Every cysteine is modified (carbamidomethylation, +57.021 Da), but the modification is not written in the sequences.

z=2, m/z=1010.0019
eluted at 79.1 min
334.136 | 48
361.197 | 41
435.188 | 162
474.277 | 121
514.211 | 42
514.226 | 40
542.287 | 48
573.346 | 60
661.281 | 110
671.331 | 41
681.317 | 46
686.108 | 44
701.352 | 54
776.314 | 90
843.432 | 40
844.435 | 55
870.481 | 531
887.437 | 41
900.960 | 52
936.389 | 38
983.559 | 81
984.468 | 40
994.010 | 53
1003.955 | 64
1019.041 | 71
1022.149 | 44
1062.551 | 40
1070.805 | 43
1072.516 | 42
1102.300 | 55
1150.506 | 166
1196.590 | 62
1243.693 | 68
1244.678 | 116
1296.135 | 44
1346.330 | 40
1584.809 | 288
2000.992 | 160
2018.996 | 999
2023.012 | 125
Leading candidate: AFDTPEDPYLPAEVLWR
Match probability: 0.99
Modified residues: none | Molecular formula: C95H135N21O28 | Monoisotopic mass: 2017.9785 Da | Cleavages seen: 10 of 16 | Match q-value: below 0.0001 | Protein: asparagine synthase (glutamine-hydrolyzing) (SAMN05444388_1069, A0A1M5PR54) | Precursor neutral mass: 2017.989 Da
Peak labels: {"b3": 334.136, "y2": 361.197, "b4": 435.188, "y3": 474.277, "b5-H2O": 514.226, "y4": 573.346, "b6": 661.281, "b7": 776.314, "y14(2+)": 843.432, "y7": 870.481, "y15(2+)": 900.960, "y8": 983.559, "y10": 1243.693, "y13": 1584.809}

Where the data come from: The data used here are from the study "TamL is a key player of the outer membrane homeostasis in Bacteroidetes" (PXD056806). Taxonomy: Flavobacterium johnsoniae. The sample: medium: CYE medium. The enzyme used for digestion was trypsin. The mass spectrometer used for acquisition was timsTOF Pro.